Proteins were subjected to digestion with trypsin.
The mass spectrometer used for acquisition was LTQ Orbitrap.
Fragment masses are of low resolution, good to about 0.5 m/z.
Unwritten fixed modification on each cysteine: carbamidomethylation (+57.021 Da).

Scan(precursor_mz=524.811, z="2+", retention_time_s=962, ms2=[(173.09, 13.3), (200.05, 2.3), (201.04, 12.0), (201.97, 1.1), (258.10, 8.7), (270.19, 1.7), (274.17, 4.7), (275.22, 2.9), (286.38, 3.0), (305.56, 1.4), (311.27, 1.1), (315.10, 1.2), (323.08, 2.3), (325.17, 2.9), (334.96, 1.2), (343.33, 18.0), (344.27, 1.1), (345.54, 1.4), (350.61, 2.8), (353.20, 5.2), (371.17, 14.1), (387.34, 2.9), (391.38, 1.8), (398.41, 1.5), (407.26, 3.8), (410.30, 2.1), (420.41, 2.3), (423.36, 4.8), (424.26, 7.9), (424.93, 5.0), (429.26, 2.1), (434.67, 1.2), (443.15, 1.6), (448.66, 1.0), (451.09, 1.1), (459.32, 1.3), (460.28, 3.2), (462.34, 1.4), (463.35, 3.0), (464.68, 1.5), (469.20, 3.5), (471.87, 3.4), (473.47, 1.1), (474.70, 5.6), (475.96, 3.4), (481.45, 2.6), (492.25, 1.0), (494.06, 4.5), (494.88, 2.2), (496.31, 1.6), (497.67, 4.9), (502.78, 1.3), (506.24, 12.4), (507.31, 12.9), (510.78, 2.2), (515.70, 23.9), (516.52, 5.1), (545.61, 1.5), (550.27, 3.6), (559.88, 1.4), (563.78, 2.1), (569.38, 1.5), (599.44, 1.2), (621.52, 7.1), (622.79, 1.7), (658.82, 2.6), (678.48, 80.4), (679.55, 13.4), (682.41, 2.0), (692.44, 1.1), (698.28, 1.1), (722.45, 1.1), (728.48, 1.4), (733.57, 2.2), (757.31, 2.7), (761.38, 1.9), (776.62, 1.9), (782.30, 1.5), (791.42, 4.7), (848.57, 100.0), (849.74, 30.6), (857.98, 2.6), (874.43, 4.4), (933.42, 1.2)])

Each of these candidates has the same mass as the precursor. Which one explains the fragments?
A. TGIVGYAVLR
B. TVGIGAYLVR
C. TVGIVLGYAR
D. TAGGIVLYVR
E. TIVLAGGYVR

Answer: B, TVGIGAYLVR.

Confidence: high
Ions assigned: a2 173.09, b2 201.04, b3 258.10, y2 274.17, a4 343.33, b4-H2O 353.20, b4 371.17, y3 387.34, b5-H2O 410.30, prec-H2O^2 515.70, y4 550.27, y6 678.48, y6 iso1 679.55, b8-H2O 757.31, y7 791.42, y8 848.57, y8 iso1 849.74, b9 874.43